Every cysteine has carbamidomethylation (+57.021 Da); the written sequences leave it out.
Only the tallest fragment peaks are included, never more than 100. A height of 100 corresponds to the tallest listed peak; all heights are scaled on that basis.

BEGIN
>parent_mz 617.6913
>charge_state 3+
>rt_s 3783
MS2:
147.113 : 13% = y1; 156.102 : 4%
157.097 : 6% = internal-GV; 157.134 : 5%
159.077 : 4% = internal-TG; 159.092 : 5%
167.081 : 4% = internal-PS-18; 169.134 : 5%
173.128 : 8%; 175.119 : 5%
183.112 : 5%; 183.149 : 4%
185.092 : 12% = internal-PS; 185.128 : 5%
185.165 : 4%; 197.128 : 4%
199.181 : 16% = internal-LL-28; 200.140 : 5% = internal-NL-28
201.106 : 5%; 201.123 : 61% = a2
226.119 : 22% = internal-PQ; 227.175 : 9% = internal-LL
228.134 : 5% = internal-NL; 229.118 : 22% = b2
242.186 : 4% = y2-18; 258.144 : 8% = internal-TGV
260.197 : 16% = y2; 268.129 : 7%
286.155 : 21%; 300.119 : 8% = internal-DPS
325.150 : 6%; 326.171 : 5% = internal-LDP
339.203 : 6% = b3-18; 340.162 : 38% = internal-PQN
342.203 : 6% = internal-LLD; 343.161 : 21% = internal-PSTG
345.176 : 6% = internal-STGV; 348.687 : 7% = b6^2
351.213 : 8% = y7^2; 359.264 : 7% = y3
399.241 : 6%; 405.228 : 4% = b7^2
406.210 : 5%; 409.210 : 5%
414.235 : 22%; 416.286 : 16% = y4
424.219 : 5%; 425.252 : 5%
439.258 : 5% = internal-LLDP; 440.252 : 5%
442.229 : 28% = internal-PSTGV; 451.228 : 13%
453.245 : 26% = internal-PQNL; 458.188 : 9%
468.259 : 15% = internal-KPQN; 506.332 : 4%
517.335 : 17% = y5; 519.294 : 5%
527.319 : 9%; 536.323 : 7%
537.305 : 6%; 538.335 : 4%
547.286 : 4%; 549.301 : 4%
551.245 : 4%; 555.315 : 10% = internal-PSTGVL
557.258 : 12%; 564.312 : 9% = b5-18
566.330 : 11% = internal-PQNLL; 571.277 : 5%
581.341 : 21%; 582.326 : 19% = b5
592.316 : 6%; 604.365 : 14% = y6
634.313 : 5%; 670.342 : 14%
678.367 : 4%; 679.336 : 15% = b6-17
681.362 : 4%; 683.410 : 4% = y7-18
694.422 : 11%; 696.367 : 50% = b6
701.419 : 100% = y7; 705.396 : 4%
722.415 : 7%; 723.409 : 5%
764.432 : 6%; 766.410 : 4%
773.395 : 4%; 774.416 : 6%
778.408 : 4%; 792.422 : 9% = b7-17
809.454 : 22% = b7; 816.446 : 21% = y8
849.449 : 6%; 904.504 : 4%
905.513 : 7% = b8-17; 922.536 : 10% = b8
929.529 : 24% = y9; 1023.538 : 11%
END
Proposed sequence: DIKPQNLLLDPSTGVLK (0.99)
Calculated mass: 1850.0513 Da
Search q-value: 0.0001
Protein: Protein kinase gsk3 (MMYC01_210487, A0A175VNS8)
Protein positions: 160-176
Order not fixed by the main ion series: D1-I2, K3-Q5

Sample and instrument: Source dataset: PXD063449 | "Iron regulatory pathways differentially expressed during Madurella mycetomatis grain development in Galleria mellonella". Material from Madurella mycetomatis was analysed. Recorded for this sample: strain: MM55; material: mycelia; treatment: iron limitation; time: 7 days; medium: iron-deplete yeast nitrogen base with glucose and glutamine, pH 6.5; extract: SDS lysate, FASP tryptic digest. The digest was prepared with trypsin. Fragmentation by HCD; spectra measured on Q Exactive.